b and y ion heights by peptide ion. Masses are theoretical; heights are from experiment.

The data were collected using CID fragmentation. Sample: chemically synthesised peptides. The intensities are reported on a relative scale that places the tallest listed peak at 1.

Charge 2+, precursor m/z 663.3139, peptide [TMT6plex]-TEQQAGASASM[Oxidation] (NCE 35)
253.0853 (0.38) y2
324.1224 (0.10) y3
331.2179 (0.02) b1
411.1544 (0.56) y4
482.1915 (0.08) y5
539.2130 (0.33) y6
588.3190 (0.18) b3
610.2501 (0.46) y7
716.3776 (0.23) b4
738.3087 (0.05) y8
787.4147 (0.34) b5
844.4362 (0.15) b6
866.3672 (0.03) y9
915.4733 (1.00) b7
995.4099 (0.02) y10
1002.5054 (0.33) b8
1073.5425 (0.62) b9
1160.5745 (0.23) b10

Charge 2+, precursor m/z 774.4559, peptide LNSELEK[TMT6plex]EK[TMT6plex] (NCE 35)
315.1663 (0.02) b3
376.2757 (0.49) y1
444.2089 (0.03) b4
496.3130 (0.08) y4^2
505.3183 (0.25) y2
552.8551 (0.73) y5^2
586.8217 (0.01) b8^2
617.3764 (0.21) y6^2
660.8924 (1.00) y7^2
686.3356 (0.06) b6
717.9139 (0.38) y8^2
862.5762 (0.26) y3
991.6188 (0.24) y4
1043.5934 (0.26) b7
1104.7029 (0.17) y5
1172.6360 (0.54) b8
1233.7455 (0.04) y6
1320.7775 (0.06) y7

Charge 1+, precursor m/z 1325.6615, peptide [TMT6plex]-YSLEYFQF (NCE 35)
393.2336 (0.04) b1
480.2656 (0.10) b2
593.3496 (0.14) b3
722.3922 (0.71) b4
885.4556 (0.82) b5
1032.5239 (0.82) b6
1160.5825 (1.00) b7